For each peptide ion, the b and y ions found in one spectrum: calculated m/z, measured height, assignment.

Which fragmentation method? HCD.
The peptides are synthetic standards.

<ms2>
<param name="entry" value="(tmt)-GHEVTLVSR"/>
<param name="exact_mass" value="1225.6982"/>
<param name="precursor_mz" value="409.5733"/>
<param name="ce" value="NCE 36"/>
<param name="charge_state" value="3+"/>
<MZ>175.119 212.629 262.151 277.150 287.192 326.684 361.219 377.208 424.251 433.750 474.303 483.285 526.801 553.293 575.351 652.362 674.420 753.409 803.462</MZ>
<intensity>26 35 12 38 22 3 29 3 100 2 28 3 6 44 54 3 11 1 3</intensity>
<label>"y(1)" "b(2)²⁺" "y(2)" "b(3)²⁺" "b(1)" "b(4)²⁺" "y(3)" "b(5)²⁺" "b(2)" "b(6)²⁺" "y(4)" "b(7)²⁺" "b(8)²⁺" "b(3)" "y(5)" "b(4)" "y(6)" "b(5)" "y(7)"</label>
</ms2>

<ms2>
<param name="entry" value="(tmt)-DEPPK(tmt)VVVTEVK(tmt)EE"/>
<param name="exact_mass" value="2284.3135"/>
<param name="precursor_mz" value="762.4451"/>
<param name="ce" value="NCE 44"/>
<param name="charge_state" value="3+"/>
<MZ>148.060 345.197 474.240 513.305 562.839 571.292 612.374 634.361 661.908 712.432 733.429 776.953 858.021 862.472 906.548 963.520 1025.603 1062.588 1124.672 1161.656 1223.740</MZ>
<intensity>1 100 57 27 23 16 17 13 5 2 9 3 1 3 3 8 2 5 1 4 1</intensity>
<label>"y(1)" "b(1)" "b(2)" "b(5)²⁺" "b(6)²⁺" "b(3)" "b(7)²⁺" "y(3)" "b(8)²⁺" "b(9)²⁺" "y(4)" "b(10)²⁺" "y(11)²⁺" "y(5)" "y(12)²⁺" "y(6)" "b(5)" "y(7)" "b(6)" "y(8)" "b(7)"</label>
</ms2>

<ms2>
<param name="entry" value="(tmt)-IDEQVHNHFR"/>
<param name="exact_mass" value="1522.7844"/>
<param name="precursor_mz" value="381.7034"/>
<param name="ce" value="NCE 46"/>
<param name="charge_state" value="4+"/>
<MZ>175.119 230.127 287.148 322.187 343.254 355.678 356.177 458.281 573.289 587.324 710.348 715.382</MZ>
<intensity>81 6 6 47 59 9 3 100 47 11 10 3</intensity>
<label>"y(1)" "y(3)²⁺" "y(4)²⁺" "y(2)" "b(1)" "y(5)²⁺" "y(8)³⁺" "b(2)" "y(4)" "b(3)" "y(5)" "b(4)"</label>
</ms2>

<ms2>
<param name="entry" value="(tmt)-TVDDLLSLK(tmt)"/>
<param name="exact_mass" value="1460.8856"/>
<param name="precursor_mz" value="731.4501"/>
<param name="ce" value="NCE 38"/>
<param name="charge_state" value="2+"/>
<MZ>331.218 376.276 430.286 489.360 545.313 576.392 660.340 689.476 773.424 802.560 886.508 917.587 973.540 1032.614 1086.624 1131.682</MZ>
<intensity>17 100 8 64 21 24 37 9 13 15 13 12 9 8 3 5</intensity>
<label>"b(1)" "y(1)" "b(2)" "y(2)" "b(3)" "y(3)" "b(4)" "y(4)" "b(5)" "y(5)" "b(6)" "y(6)" "b(7)" "y(7)" "b(8)" "y(8)"</label>
</ms2>

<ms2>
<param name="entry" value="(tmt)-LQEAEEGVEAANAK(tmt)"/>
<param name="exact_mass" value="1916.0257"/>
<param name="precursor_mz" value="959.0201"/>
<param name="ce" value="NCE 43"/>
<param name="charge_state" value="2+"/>
<MZ>343.254 376.276 447.313 471.313 561.356 600.355 632.393 671.393 703.430 800.435 832.473 929.478 986.499 988.562 1085.568 1117.605 1214.610 1285.647</MZ>
<intensity>100 52 34 63 19 57 13 27 12 23 7 14 24 5 7 2 6 2</intensity>
<label>"b(1)" "y(1)" "y(2)" "b(2)" "y(3)" "b(3)" "y(4)" "b(4)" "y(5)" "b(5)" "y(6)" "b(6)" "b(7)" "y(8)" "b(8)" "y(9)" "b(9)" "b(10)"</label>
</ms2>

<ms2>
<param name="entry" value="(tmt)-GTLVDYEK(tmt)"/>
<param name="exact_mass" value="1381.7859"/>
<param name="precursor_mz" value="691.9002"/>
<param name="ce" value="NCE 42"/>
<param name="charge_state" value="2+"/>
<MZ>287.192 376.276 388.239 501.323 505.318 600.392 668.382 715.419 783.409 878.482 882.477 995.561 1007.525 1096.609</MZ>
<intensity>30 55 67 70 24 29 60 100 27 10 14 7 9 3</intensity>
<label>"b(1)" "y(1)" "b(2)" "b(3)" "y(2)" "b(4)" "y(3)" "b(5)" "y(4)" "b(6)" "y(5)" "y(6)" "b(7)" "y(7)"</label>
</ms2>